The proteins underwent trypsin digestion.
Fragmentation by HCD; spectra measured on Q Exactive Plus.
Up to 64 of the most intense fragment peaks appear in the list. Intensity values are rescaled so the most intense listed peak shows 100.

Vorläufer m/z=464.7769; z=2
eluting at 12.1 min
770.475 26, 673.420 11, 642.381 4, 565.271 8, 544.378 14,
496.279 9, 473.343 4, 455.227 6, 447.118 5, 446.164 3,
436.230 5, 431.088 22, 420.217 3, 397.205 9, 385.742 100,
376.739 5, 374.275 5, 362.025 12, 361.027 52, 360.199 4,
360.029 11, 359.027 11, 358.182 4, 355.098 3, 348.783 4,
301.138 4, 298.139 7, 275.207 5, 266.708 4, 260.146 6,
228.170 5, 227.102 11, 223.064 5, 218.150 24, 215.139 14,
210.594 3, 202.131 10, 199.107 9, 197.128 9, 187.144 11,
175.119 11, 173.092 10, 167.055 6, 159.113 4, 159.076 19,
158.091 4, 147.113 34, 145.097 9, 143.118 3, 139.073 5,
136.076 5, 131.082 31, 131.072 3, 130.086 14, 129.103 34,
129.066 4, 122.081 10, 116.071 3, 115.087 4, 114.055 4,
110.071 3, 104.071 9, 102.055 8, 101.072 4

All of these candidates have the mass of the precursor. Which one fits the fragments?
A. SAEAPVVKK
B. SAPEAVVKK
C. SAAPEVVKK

SAPEAVVKK (B).

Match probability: 99%
Peak labels:
E immonium 102.06
y1-18 129.10
y1-17 130.09
a2 131.08
y1 147.11
b2 159.08
y2 275.21
APE internal 298.14
y3 374.28
y7-18^2 376.74
y7^2 385.74
PEAV internal 397.21
y4 473.34
PEAVV internal 496.28
y5 544.38
y6 673.42
y7 770.48